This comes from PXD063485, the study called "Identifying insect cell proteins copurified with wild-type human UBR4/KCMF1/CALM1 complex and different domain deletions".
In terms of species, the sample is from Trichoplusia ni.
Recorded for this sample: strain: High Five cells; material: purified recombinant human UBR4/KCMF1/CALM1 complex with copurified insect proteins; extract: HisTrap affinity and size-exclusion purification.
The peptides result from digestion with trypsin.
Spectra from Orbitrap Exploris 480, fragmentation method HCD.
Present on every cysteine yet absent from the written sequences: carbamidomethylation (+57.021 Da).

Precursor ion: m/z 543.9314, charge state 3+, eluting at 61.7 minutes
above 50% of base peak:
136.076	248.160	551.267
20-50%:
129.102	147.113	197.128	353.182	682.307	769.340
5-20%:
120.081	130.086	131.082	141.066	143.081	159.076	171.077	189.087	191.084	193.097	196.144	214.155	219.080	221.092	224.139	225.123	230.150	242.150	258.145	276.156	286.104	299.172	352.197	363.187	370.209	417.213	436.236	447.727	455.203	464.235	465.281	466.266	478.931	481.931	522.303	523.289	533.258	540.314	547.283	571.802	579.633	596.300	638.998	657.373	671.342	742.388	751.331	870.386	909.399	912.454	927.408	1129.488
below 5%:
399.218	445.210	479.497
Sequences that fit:
1. QLQLGYGTSMSTDTK (99%)
Modifications: none
Formula: C68H112N18O26S
Explained intensity: 80%
Cleavages seen: 12 of 14
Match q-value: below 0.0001
Species: Trichoplusia ni
Residues the ladder does not order: Q1-L2, L4-G5
Annotation:
  129.102 y1-H2O
  130.086 y1-NH3
  131.082 int. GT-CO
  136.076 Imm-Y
  141.066 int. GT-H2O
  147.113 y1
  159.076 int. GT
  171.077 int. TS-H2O
  189.087 int. TS
  191.084 int. SM-CO
  193.097 int. GY-CO
  214.155 a2
  219.080 int. SM
  221.092 int. GY
  224.139 b2-H2O
  225.123 b2-NH3
  230.150 y2-H2O
  242.150 b2
  248.160 y2
  299.172 int. QLG
  352.197 b3-H2O
  353.182 b3-NH3
  363.187 y3
  370.209 b3
  455.203 y9-H2O^2+
  464.235 y4
  465.281 b4-H2O
  466.266 b4-NH3
  522.303 b5-H2O
  523.289 b5-NH3
  533.258 y5-H2O
  540.314 b5
  551.267 y5
  682.307 y6
  742.388 b7-H2O
  751.331 y7-H2O
  769.340 y7
  870.386 y8
  909.399 y9-H2O
  927.408 y9
  1129.488 y11-H2O